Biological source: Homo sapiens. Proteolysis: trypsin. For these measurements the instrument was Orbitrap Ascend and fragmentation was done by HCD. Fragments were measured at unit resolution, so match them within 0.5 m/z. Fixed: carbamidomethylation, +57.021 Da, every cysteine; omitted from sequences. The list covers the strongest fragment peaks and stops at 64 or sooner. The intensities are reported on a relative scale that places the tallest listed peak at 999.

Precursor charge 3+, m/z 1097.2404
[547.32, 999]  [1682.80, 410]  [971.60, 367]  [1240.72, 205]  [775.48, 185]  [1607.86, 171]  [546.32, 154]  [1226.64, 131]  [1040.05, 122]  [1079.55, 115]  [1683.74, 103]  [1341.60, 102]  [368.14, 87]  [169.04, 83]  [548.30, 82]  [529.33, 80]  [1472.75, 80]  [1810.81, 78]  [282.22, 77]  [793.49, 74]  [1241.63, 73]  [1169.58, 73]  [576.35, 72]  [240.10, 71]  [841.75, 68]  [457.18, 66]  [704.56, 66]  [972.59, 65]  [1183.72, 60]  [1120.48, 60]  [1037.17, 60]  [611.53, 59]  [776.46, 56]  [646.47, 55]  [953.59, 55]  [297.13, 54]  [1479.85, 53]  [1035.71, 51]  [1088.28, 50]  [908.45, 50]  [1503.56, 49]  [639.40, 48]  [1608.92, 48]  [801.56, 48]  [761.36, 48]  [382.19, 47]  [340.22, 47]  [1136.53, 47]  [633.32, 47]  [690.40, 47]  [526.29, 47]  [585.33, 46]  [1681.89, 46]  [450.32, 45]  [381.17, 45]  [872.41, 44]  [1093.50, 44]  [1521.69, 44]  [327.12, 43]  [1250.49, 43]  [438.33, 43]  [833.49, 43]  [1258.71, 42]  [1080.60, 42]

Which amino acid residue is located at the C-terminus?
That is arginine (R).

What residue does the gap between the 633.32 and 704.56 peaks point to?
Gap: 71.24 | Match: alanine (A) | Residue mass: 71.04

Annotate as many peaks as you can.
- y2, 282.22
- y4, 450.32
- y5-H2O or b6-NH3, 529.33
- b6, 546.32
- y5, 547.32
- y5 iso1, 548.30
- b13²⁺, 585.33
- b7, 633.32
- y6, 646.47
- b8, 704.56
- b9, 775.48
- y7, 793.49
- b10, 872.41
- y8, 908.45
- b11-H2O, 953.59
- b11, 971.60
- b11 iso1, 972.59
- y10, 1079.55
- y10 iso1, 1080.60
- b13, 1169.58
- y11, 1226.64
- b14, 1240.72
- b14 iso1, 1241.63
- y12, 1341.60
- y13, 1472.75
- b17, 1479.85
- b19, 1607.86
- b19 iso1, 1608.92
- y15, 1682.80
- y15 iso1, 1683.74
- y17, 1810.81

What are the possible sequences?
K[Label:13C(6)15N(2)]PAAGLSAAPVPTAPAAGAPLMDFGNDFVPPAPR[Label:13C(6)15N(4)]
How sure: firm, 99%
Other contenders: n/a

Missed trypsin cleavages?
It has none.

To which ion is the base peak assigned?
m/z 547.32 is due to y5, that is, the last 5 residues (PPAPR), charge 1+.